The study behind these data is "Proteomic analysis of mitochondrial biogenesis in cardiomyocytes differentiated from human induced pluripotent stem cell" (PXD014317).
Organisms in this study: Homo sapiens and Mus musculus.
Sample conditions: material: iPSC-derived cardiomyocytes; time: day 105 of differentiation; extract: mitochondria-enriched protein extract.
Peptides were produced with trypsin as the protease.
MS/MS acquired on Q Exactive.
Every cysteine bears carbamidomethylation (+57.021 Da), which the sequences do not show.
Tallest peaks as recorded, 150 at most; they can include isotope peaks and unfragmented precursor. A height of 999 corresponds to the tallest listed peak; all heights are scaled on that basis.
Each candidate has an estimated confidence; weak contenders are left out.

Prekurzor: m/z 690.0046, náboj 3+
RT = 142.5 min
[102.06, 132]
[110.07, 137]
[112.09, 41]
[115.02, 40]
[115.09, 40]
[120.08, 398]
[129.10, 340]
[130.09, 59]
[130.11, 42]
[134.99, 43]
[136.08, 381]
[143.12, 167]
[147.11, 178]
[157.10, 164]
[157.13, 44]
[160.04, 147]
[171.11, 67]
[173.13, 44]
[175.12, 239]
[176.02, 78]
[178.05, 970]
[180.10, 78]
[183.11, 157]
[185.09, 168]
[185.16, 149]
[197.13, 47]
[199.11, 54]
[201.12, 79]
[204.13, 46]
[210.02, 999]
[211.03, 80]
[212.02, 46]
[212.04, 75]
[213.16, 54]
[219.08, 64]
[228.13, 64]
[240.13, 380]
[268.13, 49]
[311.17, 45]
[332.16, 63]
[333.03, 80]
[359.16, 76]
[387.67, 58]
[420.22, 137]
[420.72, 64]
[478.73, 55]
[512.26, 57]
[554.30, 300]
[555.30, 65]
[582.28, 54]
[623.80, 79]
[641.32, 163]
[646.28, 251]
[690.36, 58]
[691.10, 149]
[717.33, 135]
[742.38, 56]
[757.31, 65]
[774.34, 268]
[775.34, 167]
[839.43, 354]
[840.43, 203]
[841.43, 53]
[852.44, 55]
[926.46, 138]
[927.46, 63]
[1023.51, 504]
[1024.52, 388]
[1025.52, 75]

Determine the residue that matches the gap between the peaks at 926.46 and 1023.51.
The match is proline (P): gap 97.05, residue mass 97.05.

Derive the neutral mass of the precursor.
Neutral mass: 2066.992 Da; formula: (m/z − 1.00728) × 3.

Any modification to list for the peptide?
Yes, namely oxidation on M2.

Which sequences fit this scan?
IM(+15.99)AENAAGISAPSPTSPFYK (0.99)

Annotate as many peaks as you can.
147.11 -> y1, 554.30 -> y4, 641.32 -> y5, 742.38 -> y6, 839.43 -> y7, 420.22 -> y7²⁺, 926.46 -> y8, 1023.51 -> y9, 512.26 -> y9²⁺, 332.16 -> b3, 646.28 -> b6, 717.33 -> b7, 774.34 -> b8, 129.10 -> y1-H2O, 130.09 -> y1-NH3, 197.13 -> b2-CH4SO, 757.31 -> b8-NH3, 102.06 -> immonium E, 120.08 -> immonium F, 136.08 -> immonium Y, 130.11 -> y1-H2O 13C, 420.72 -> y7²⁺ 13C, 555.30 -> y4 13C, 775.34 -> b8 13C, 840.43 -> y7 13C, 927.46 -> y8 13C, 1024.52 -> y9 13C, 1025.52 -> y9 13C2